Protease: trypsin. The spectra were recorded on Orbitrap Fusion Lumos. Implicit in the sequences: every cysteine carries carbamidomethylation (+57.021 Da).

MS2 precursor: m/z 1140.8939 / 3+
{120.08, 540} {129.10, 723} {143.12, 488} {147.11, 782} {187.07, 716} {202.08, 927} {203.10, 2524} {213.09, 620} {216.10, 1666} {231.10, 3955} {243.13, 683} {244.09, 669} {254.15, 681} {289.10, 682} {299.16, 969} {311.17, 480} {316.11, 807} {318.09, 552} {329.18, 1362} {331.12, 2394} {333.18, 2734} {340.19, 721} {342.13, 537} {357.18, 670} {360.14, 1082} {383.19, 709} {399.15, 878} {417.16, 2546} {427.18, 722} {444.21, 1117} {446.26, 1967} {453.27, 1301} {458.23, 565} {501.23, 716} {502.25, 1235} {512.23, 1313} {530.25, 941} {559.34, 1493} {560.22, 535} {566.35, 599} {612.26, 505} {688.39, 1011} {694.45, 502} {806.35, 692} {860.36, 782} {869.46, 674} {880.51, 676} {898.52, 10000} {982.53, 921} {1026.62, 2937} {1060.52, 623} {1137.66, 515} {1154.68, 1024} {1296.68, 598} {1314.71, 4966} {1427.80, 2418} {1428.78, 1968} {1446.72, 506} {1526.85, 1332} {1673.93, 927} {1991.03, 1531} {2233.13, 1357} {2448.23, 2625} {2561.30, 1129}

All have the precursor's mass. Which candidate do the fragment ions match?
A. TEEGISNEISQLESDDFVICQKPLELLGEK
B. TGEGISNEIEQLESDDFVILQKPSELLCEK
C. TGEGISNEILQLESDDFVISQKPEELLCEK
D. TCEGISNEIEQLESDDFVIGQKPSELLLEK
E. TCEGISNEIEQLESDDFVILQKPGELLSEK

Candidate A. Looking at matched b and y ions, we get 21 for A, 2 for B, 2 for C, 1 for D and 1 for E.

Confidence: firm, 99%
Ions assigned:
  120.08 Imm-F
  129.10 y1-H2O
  147.11 y1
  187.07 int(EG)
  202.08 int(SN)
  203.10 a2
  213.09 b2-H2O
  216.10 int(SQ)
  231.10 b2
  243.13 int(EI)
  244.09 int(NE)
  289.10 int(CQ)
  311.17 int(ISQ-H2O)
  316.11 int(EEG)
  318.09 int(SDD)
  329.18 int(ISQ)
  331.12 int(SNE)
  333.18 y3
  340.19 int(PLE)
  342.13 b3-H2O
  357.18 int(NEI)
  360.14 b3
  399.15 b4-H2O
  417.16 b4
  444.21 int(ISNE)
  446.26 y4
  453.27 int(PLEL)
  458.23 int(EISQ)
  502.25 a5
  512.23 b5-H2O
  530.25 b5
  559.34 y5
  566.35 int(PLELL)
  688.39 y6
  860.36 b8
  880.51 y8-H2O
  898.52 y8
  1026.62 y9
  1137.66 y10-NH3
  1154.68 y10
  1296.68 y11-H2O
  1314.71 y11
  1427.80 y12
  1526.85 y13
  1673.93 y14
  1991.03 y17
  2233.13 y19
  2448.23 y21
  2561.30 y22